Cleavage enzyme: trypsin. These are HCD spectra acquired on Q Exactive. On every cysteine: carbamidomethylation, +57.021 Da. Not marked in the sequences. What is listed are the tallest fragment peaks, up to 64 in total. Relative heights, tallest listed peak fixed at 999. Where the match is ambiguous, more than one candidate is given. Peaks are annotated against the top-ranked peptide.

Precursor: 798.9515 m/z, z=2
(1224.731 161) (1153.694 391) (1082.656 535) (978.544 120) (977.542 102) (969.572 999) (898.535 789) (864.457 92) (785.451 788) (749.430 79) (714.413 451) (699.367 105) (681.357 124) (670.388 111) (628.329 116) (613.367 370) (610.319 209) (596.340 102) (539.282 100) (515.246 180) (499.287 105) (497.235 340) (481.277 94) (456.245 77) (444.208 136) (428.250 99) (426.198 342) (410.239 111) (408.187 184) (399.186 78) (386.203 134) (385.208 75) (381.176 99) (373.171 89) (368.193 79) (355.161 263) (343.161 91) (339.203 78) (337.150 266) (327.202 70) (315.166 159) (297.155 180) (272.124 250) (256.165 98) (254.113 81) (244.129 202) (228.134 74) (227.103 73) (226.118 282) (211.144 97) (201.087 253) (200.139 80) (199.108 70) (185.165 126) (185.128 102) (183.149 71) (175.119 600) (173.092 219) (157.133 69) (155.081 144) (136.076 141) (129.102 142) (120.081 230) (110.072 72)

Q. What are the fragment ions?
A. internal AL-CO at 157.133; a(2) at 173.092; y(1) at 175.119; internal PL-CO at 183.149; internal AL at 185.128; internal TP at 199.108; b(2) at 201.087; internal PL at 211.144; a(3) at 244.129; b(3)-H2O at 254.113; internal AAL at 256.165; b(3) at 272.124; internal AATA at 315.166; internal AALA at 327.202; b(4)-H2O at 355.161; b(4) at 373.171; y(3)-NH3 at 386.203; b(5)-H2O at 426.198; b(5) at 444.208; b(6)-H2O at 497.235; y(4)-NH3 at 499.287; b(6) at 515.246; y(5)-NH3 at 596.340; b(7)-H2O at 610.319; y(5) at 613.367; b(7) at 628.329; b(8)-H2O at 681.357; b(8) at 699.367; y(6) at 714.413; y(7) at 785.451; y(8) at 898.535; y(9) at 969.572; y(10) at 1082.656; y(11) at 1153.694; y(12) at 1224.731

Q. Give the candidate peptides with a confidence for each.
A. EAATAALAIATPLLDR
Estimated probability: 99%
Other possibilities: n/a

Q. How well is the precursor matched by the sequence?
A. Since the calculated m/z is 798.9514, the error works out to +0.1 ppm.